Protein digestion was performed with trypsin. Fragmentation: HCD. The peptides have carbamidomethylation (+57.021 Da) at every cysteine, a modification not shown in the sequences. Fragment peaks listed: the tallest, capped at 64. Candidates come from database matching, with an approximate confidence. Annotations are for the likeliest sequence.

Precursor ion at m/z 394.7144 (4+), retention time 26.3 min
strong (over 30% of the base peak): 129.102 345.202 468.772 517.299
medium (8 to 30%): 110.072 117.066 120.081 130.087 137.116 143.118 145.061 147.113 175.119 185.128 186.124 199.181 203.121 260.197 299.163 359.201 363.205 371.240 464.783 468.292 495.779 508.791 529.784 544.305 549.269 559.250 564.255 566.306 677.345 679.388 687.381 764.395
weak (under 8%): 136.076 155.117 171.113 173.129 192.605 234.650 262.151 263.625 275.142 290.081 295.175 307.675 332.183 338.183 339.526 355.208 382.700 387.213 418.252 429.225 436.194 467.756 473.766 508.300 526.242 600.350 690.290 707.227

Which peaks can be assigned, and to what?
147.113: y1, 260.197: y2, 549.269: y4, 275.142: y4^2, 764.395: y6, 382.700: y6^2, 467.756: y8^2, 517.299: y9^2, 345.202: y9^3, 429.225: b3, 129.102: y1-18, 130.087: y1-17, 526.242: b4-17, 263.625: b4-17^2, 110.072: immonium H, 136.076: immonium Y

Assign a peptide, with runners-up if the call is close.
KYHNVGLSKCEIK, 99%

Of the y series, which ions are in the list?
y1, y2, y4, y6, y8 and y9.

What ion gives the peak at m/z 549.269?
m/z: 549.269 | Ion: y4 | Description: the last 4 residues (CEIK), charge 1+